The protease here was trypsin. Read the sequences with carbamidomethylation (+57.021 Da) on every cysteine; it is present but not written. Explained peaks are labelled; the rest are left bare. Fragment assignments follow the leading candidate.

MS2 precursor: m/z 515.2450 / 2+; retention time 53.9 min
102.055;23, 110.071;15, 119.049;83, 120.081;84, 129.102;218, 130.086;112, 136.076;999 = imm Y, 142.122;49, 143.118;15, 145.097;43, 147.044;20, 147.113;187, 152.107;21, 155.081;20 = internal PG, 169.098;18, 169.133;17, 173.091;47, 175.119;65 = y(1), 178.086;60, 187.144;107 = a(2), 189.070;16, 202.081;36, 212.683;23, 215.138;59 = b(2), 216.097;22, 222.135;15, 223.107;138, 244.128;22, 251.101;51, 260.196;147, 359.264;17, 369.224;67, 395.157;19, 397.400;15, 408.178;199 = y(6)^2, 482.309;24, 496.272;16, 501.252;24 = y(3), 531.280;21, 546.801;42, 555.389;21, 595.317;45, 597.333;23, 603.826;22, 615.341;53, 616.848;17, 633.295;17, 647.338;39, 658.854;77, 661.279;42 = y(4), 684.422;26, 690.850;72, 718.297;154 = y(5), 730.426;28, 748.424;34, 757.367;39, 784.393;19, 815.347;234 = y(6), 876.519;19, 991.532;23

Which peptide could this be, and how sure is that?
* LTPGCYYR 98%
Probably co-isolated: TAVCDIPPR [z=2] - 173.091 (b(2)) | 369.224 (y(3)) | 482.309 (y(4)) | 597.333 (y(5)) | 757.367 (y(6))